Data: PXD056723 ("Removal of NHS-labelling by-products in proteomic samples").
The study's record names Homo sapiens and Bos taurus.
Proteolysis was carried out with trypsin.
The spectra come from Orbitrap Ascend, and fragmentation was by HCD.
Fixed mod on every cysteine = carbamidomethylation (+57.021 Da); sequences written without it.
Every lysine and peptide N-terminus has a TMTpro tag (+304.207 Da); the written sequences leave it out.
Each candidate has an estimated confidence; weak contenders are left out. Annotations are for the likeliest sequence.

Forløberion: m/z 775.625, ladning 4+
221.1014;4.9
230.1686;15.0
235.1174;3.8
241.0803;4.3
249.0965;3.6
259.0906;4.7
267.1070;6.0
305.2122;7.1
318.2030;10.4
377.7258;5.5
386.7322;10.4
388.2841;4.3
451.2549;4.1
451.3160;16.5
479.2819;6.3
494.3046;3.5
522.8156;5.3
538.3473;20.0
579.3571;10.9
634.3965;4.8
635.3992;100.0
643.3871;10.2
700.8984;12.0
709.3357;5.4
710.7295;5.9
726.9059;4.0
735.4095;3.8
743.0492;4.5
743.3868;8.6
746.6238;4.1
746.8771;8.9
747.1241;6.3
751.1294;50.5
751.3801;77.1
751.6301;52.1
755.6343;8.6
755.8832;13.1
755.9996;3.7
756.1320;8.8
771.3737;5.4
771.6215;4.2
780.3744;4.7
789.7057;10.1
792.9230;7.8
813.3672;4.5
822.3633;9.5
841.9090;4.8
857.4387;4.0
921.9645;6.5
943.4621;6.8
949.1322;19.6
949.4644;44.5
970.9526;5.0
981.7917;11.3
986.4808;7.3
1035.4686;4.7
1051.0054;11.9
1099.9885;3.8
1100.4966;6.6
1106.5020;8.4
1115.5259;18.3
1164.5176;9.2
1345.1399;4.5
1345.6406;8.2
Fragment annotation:
| m/z | ion |
|---|---|
| 451.3160 | y1 |
| 538.3473 | y2 |
| 635.3992 | y3 |
| 318.2030 | y3++ |
| 386.7322 | y4++ |
| 451.2549 | y5++ |
| 709.3357 | y9++ |
| 494.3046 | b3++ |
| 522.8156 | b4++ |
| 579.3571 | b5++ |
| 643.3871 | b6++ |
| 700.8984 | b7++ |
| 841.9090 | b9++ |
| 970.9526 | b11++ |
| 1035.4686 | b12++ |
| 1099.9885 | b13++ |
| 1164.5176 | b14++ |
| 822.3633 | b15+++ |
| 377.7258 | y4-H2O++ |
| 735.4095 | b8-H3PO4++ |
| 792.9230 | b9-H3PO4++ |
| 857.4387 | b10-H3PO4++ |
| 921.9645 | b11-H3PO4++ |
| 986.4808 | b12-H3PO4++ |
| 1051.0054 | b13-H3PO4++ |
| 1115.5259 | b14-H3PO4++ |
| 751.1294 | precursor-H3PO4++++ |
| 771.3737 | precursor-NH3++++ |
| 235.1174 | internal HP |
| 241.0803 | internal EE-H2O |
| 249.0965 | internal EH-H2O |
| 259.0906 | internal EE |
| 267.1070 | internal EH |
| 305.2122 | cleaved tag |
| 751.3801 | precursor-H3PO4++++ iso1 |
| 751.6301 | precursor-H3PO4++++ iso2 |
| 771.6215 | precursor-NH3++++ iso1 |
| 1100.4966 | b13++ iso1 |
Candidate: SKYGLQDS(+79.97)DEEEEEHPSK (0.99)
Molecular formula: C111[13C]21H207N26[15N]6O50P
Monoisotopic mass: 3098.4903 Da
Matched intensity: 70%
Species: Homo sapiens
Neutral mass: 3098.471 Da